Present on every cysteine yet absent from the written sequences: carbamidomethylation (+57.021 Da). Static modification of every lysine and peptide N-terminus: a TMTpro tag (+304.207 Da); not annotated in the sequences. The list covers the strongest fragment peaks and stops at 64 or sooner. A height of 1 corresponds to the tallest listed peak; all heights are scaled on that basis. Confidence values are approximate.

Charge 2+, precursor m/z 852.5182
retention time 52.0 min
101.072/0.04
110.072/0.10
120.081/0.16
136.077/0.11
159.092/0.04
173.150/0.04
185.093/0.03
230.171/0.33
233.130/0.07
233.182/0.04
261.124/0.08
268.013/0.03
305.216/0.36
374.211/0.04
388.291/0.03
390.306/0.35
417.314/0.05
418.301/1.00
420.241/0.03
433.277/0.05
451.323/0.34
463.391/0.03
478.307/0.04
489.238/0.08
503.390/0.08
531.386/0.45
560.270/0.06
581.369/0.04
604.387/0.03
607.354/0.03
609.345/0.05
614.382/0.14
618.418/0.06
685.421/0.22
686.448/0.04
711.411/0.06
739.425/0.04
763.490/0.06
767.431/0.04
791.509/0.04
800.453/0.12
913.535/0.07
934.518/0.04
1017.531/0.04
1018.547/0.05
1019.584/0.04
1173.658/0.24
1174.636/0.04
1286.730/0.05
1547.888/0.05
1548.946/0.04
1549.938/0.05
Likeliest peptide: IIPYLDAYK (secure)
Mods: only the fixed ones
Elemental formula: C70[13C]14H132N12[15N]4O20
Monoisotopic mass: 1703.0155 Da
Precursor mass error: +3.7 ppm
Intensity explained: 67%
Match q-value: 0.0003
Organism: Mus musculus
Residues whose order the peaks leave open: P3-Y4
Identified fragments:
101.072/0.04 ?
110.072/0.10 ?
120.081/0.16 ?
136.077/0.11 imm Y
159.092/0.04 ?
173.150/0.04 ?
185.093/0.03 ?
230.171/0.33 ?
233.130/0.07 int PY-CO
233.182/0.04 ?
261.124/0.08 int PY
268.013/0.03 ?
305.216/0.36 tag ion
374.211/0.04 int IPY
388.291/0.03 ?
390.306/0.35 a1
417.314/0.05 ?
418.301/1.00 b1
420.241/0.03 ?
433.277/0.05 ?
451.323/0.34 y1
463.391/0.03 ?
478.307/0.04 ?
489.238/0.08 int PYLD
503.390/0.08 a2
531.386/0.45 b2
560.270/0.06 ?
581.369/0.04 ?
604.387/0.03 ?
607.354/0.03 ?
609.345/0.05 ?
614.382/0.14 y2
618.418/0.06 ?
685.421/0.22 y3
686.448/0.04 ?
711.411/0.06 ?
739.425/0.04 ?
763.490/0.06 ?
767.431/0.04 ?
791.509/0.04 b4
800.453/0.12 y4
913.535/0.07 y5
934.518/0.04 ?
1017.531/0.04 ?
1018.547/0.05 ?
1019.584/0.04 ?
1173.658/0.24 y7
1174.636/0.04 ?
1286.730/0.05 y8
1547.888/0.05 ?
1548.946/0.04 ?
1549.938/0.05 ?

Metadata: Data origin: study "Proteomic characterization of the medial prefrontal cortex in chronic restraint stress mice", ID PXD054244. Biological source: Mus musculus. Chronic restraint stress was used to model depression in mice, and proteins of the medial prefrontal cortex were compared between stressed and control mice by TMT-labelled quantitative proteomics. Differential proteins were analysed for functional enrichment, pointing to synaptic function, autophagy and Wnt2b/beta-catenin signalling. Sample details: material: medial prefrontal cortex. Digestion: trypsin. The instrument used was Orbitrap Fusion Lumos.